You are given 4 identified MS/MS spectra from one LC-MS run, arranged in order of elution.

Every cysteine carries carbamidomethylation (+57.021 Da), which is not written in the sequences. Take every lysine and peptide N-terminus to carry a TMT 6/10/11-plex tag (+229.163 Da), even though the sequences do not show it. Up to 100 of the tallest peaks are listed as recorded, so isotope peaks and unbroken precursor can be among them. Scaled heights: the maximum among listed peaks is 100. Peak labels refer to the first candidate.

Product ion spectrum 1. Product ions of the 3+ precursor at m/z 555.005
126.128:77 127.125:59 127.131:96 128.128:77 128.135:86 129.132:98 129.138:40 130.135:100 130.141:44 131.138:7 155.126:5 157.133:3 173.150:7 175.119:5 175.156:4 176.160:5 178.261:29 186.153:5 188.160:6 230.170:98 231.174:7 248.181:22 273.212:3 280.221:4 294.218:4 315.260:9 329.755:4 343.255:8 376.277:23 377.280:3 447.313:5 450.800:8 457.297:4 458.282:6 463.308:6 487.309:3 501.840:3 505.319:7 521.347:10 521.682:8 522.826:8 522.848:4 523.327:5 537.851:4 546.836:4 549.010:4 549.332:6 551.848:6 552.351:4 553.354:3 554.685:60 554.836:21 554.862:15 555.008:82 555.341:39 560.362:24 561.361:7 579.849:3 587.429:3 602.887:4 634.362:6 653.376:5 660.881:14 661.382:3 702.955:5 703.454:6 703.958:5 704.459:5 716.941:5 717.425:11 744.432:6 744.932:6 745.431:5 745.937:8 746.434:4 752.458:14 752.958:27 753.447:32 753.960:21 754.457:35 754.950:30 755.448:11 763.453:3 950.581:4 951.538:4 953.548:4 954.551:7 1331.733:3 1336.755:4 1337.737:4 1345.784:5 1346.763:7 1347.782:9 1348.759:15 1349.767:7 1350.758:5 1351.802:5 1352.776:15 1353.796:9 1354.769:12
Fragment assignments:
y1	376.277
y2	505.319
y3	634.362
y5++	546.836
y7++	660.881
b1	343.255
b2	457.297
b6++	579.849
y2-H2O	487.309
a1	315.260
parent-NH3+++	549.332
parent+++	555.008
whole tag	230.170
reporter ion	126.128
reporter ion	127.125
reporter ion	127.131
reporter ion	128.128
reporter ion	128.135
reporter ion	129.132
reporter ion	129.138
reporter ion	130.135
reporter ion	130.141
reporter ion	131.138
whole tag isotope	231.174
y1 isotope	377.280
parent+++ isotope	555.341
y7++ isotope	661.382
Sequence: LNNTKEEK (confidence 90%)
Monoisotopic mass: 1661.9921 Da | Matched intensity: 59% | Order taken from the database: T4-K5

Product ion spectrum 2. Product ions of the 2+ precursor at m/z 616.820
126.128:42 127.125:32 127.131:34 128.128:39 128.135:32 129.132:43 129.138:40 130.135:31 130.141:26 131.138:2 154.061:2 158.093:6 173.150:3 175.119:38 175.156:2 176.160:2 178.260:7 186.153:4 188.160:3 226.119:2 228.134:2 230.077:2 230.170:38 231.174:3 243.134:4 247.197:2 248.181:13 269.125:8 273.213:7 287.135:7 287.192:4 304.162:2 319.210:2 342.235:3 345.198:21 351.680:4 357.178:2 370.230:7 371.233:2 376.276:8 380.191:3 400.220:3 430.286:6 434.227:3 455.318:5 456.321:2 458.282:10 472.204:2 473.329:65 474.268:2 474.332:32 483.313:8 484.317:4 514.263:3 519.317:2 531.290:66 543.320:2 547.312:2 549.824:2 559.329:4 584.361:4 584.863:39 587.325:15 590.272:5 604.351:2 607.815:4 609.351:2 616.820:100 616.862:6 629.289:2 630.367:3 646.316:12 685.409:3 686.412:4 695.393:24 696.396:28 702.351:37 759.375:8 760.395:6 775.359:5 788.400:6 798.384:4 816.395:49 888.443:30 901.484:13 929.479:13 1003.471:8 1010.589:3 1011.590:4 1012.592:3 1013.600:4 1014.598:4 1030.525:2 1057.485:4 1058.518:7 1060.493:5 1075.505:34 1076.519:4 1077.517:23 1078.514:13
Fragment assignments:
y1	175.119
y2	304.162
y4	474.268
y5	531.290
y6	646.316
y7	775.359
y8	888.443
b1	345.198
b2	458.282
b3	587.325
b4	702.351
b5	759.375
b6	816.395
b7	929.479
b8	1058.518
y1-NH3	158.093
y2-NH3	287.135
y3-NH3	400.220
y5-NH3	514.263
y6-NH3	629.289
b6-H2O	798.384
a2	430.286
a3	559.329
a6	788.400
a7	901.484
a8	1030.525
parent-H2O++	607.815
parent++	616.820
internal GGL	228.134
internal DGG	230.077
internal LE	243.134
internal GGLE	357.178
whole tag	230.170
reporter ion	126.128
reporter ion	127.125
reporter ion	127.131
reporter ion	128.128
reporter ion	128.135
reporter ion	129.132
reporter ion	129.138
reporter ion	130.135
reporter ion	130.141
reporter ion	131.138
whole tag isotope	231.174
Sequence: DLEDGGLER (confidence 99%)
Monoisotopic mass: 1231.6247 Da | Matched intensity: 65% | Order taken from the database: none

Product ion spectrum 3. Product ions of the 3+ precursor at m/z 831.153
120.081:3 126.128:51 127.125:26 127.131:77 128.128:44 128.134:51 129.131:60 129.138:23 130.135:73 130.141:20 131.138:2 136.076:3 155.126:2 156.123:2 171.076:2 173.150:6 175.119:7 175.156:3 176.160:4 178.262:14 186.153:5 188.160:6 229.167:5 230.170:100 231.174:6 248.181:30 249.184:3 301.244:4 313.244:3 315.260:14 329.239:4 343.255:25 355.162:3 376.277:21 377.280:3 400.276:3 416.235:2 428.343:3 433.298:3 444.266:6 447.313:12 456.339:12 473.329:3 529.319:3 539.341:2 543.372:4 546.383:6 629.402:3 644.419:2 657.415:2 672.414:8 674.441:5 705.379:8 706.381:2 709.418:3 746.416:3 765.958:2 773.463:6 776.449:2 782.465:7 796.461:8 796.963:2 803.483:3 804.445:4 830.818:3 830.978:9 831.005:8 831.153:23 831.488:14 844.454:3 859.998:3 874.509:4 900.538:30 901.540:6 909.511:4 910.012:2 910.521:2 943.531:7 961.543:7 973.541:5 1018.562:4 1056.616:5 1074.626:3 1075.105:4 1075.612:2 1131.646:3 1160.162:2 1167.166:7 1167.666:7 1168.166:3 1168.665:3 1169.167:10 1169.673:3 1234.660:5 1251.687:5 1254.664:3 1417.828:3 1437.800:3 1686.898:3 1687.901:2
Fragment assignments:
y1	376.277
y2	447.313
y3	546.383
y4	674.441
y5	803.483
y6	900.538
y7++	629.402
y8	1417.828
y8++	709.418
y9++	765.958
y11++	859.998
y14++	1018.562
y15++	1075.105
b1	343.255
b2	456.339
b3	543.372
b4	672.414
b5	773.463
b6	874.509
b7	961.543
b8	1074.626
b9	1234.660
b10++	796.461
b12++	909.511
b13++	973.541
y4-NH3	657.415
b7-H2O	943.531
b8-H2O	1056.616
a1	315.260
a2	428.343
a4	644.419
parent+++	831.153
internal PEQ	355.162
whole tag	230.170
reporter ion	126.128
reporter ion	127.125
reporter ion	127.131
reporter ion	128.128
reporter ion	128.134
reporter ion	129.131
reporter ion	129.138
reporter ion	130.135
reporter ion	130.141
reporter ion	131.138
whole tag isotope	231.174
y1 isotope	377.280
b10++ isotope	796.963
parent+++ isotope	831.488
y6 isotope	901.540
b12++ isotope	910.012
b12++ 2nd isotope	910.521
y15++ isotope	1075.612
Sequence: LISETTSICKPEQVAK (confidence 99%)
Monoisotopic mass: 2490.4336 Da | Matched intensity: 78% | Order taken from the database: none

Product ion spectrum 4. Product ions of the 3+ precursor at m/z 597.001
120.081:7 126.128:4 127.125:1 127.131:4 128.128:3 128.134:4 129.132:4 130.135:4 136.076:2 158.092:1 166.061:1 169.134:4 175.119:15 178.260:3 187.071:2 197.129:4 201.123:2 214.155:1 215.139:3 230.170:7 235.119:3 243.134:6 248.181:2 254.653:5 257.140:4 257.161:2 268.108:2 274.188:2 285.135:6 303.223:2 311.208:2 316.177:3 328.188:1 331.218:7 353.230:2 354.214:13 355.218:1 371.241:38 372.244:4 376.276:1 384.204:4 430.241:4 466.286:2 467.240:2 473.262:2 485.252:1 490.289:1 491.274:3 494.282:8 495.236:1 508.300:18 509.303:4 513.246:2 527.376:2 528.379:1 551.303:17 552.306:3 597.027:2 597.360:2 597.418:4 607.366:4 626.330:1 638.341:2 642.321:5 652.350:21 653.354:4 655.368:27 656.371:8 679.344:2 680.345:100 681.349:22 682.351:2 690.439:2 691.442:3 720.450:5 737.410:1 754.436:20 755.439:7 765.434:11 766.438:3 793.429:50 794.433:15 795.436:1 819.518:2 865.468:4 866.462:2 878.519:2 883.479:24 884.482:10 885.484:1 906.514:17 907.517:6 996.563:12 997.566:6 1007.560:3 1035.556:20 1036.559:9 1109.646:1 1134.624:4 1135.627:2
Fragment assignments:
y1	175.119
y2	274.188
y3	371.241
y4	508.300
y4++	254.653
y5	655.368
y5++	328.188
y6	754.436
y7	883.479
y8	996.563
y9	1109.646
b1	331.218
b2	494.282
b3	551.303
b4	680.345
b5	793.429
b6	906.514
b7	1035.556
b8	1134.624
y1-NH3	158.092
y2-NH3	257.161
y3-H2O	353.230
y3-NH3	354.214
y4-H2O	490.289
y4-NH3	491.274
y5-NH3	638.341
y6-NH3	737.410
y7-H2O	865.468
a1	303.223
a2	466.286
a4	652.350
a5	765.434
a6	878.519
a7	1007.560
internal PV-CO	169.134
internal GE	187.071
internal PV	197.129
internal EI-CO	215.139
internal HP	235.119
internal EI	243.134
internal FH-CO	257.140
internal FH	285.135
internal VFH	384.204
internal EVFH	513.246
Imm-F	120.081
Imm-Y	136.076
whole tag	230.170
reporter ion	126.128
reporter ion	127.125
reporter ion	127.131
reporter ion	128.128
reporter ion	128.134
reporter ion	129.132
reporter ion	130.135
y3-NH3 isotope	355.218
y3 isotope	372.244
y4 isotope	509.303
b3 isotope	552.306
a4 isotope	653.354
y5 isotope	656.371
b4 isotope	681.349
b4 2nd isotope	682.351
y6 isotope	755.439
a5 isotope	766.438
b5 isotope	794.433
b5 2nd isotope	795.436
y7 isotope	884.482
y7 2nd isotope	885.484
b6 isotope	907.517
y8 isotope	997.566
b7 isotope	1036.559
b8 isotope	1135.627
Sequence: TYGEILEVFHPVR (confidence 99%)
Monoisotopic mass: 1787.9773 Da | Matched intensity: 91% | Order taken from the database: none
Likely co-fragmented peptide: LYTLVLTDPDAPSR (3+), giving y4 430.241, b3 607.366, y6 642.321, b4 720.450, b5 819.518

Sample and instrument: Organism(s): Cricetulus griseus. Sample details: tmt channels: CHO-K1-IgG cells, CHL-YN-IgG cells, lung tissue (triplicates); fraction: 12. The enzyme used for digestion was trypsin. Acquisition details: instrument Orbitrap Fusion Lumos, fragmentation HCD.